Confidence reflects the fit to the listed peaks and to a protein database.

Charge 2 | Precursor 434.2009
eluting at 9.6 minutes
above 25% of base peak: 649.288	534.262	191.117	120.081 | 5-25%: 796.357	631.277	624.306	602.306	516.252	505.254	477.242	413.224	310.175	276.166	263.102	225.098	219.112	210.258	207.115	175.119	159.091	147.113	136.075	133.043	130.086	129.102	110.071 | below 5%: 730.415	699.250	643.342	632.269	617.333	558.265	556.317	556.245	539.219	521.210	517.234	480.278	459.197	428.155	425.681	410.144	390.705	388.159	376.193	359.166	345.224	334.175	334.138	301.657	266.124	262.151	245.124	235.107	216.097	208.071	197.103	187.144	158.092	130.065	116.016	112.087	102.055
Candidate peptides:
- AFN(+0.98)GTNSR (confidence 99%)
Mods: deamidation on N3 | Theoretical neutral mass: 866.3882 Da | Precursor error: -1.1 ppm | Observed mass: 866.387 Da | Residues whose order the peaks leave open: none
Annotation:
112.087,imm(R-17)
120.081,imm(F)
158.092,y1-17
175.119,y1
191.117,a2
216.097,int. TN
219.112,b2
235.107,int. FN(+0.98)-28
245.124,y2-17
262.151,y2
263.102,int. FN(+0.98)
334.138,b3
359.166,y3-17
376.193,y3
477.242,y4
516.252,y5-18
517.234,y5-17
534.262,y5
631.277,y6-18
649.288,y6
796.357,y7

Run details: Taxon: Actinia fragacea. Conditions of this sample: extract: SDT buffer protein extract, trypsin digest. Protein cleavage by trypsin. Instrument: Q Exactive HF; fragmentation: HCD.